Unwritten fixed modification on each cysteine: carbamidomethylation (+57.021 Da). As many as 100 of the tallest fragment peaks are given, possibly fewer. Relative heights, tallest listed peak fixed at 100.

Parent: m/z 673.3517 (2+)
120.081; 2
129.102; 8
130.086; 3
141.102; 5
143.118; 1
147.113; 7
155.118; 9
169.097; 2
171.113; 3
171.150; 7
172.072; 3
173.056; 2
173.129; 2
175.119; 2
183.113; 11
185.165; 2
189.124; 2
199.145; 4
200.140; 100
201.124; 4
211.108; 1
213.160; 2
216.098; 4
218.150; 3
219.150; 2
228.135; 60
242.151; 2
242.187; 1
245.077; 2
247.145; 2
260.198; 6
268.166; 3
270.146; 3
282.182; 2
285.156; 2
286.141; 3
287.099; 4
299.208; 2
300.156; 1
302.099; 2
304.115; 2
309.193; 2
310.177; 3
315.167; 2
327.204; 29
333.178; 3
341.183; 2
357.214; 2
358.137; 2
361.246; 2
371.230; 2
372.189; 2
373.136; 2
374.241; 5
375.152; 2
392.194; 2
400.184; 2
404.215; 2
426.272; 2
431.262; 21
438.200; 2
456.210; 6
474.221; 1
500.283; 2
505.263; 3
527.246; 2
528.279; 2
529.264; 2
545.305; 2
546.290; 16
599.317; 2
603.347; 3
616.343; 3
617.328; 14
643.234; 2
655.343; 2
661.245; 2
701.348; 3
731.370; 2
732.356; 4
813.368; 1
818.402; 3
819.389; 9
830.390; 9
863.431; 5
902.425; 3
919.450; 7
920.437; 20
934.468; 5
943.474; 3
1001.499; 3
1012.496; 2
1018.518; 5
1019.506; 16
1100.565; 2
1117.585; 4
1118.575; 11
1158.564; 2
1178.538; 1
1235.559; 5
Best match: NIVVTSDAN[Deamidated]GNIK (prob. 98%)
Modified residues: deamidation on N9; Elemental formula: C56H96N16O22; Explained intensity: 71%; Cleavages seen: 11 of 12; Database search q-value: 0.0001; Source protein: Chaperonin HslO (hslO, D5RF94); Residues: 72-84; Taxon: Fusobacterium nucleatum; Precursor neutral mass: 1344.689 Da
Ions assigned: y1-H2O+ = 129.102 | y1-NH3+ = 130.086 | y1+ = 147.113 | internal-VV-CO = 171.150 | internal-GN = 172.072 | internal-N[Deamidated]G = 173.056 | internal-VT-CO = 173.129 | internal-VT-H2O = 183.113 | internal-IV-CO = 185.165 | internal-VV = 199.145 | a2+ = 200.140 | internal-VT = 201.124 | b2-NH3+ = 211.108 | internal-IV = 213.160 | b2+ = 228.135 | y2-H2O+ = 242.187 | y2+ = 260.198 | internal-GNI = 285.156 | internal-N[Deamidated]GN = 287.099 | a3+ = 299.208 | internal-DAN[Deamidated] = 302.099 | internal-TSD = 304.115 | b3-H2O+ = 309.193 | b3-NH3+ = 310.177 | b3+ = 327.204 | y3-NH3+ = 357.214 | internal-AN[Deamidated]GN = 358.137 | y3+ = 374.241 | internal-TSDA = 375.152 | internal-N[Deamidated]GNI = 400.184 | b4+ = 426.272 | y4+ = 431.262 | y5-NH3+ = 529.264 | y5+ = 546.290 | y6+ = 617.328 | y7+ = 732.356 | y8+ = 819.389 | y9-H2O+ = 902.425 | y9+ = 920.437 | y10-H2O+ = 1001.499 | y10+ = 1019.506 | y11-H2O+ = 1100.565 | y11+ = 1118.575

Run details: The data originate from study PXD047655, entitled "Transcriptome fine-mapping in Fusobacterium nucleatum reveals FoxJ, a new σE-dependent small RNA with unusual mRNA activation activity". The sample derives from Fusobacterium nucleatum subsp. nucleatum ATCC 23726. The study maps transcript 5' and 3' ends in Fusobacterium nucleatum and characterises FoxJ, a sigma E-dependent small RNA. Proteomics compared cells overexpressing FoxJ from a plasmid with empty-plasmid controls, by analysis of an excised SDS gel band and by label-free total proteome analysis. Sample conditions: strain: ATCC 23726; material: cells; genome: NZ_CP028109.1. Digestion enzyme: trypsin. Instrument and fragmentation method: Orbitrap Fusion, HCD.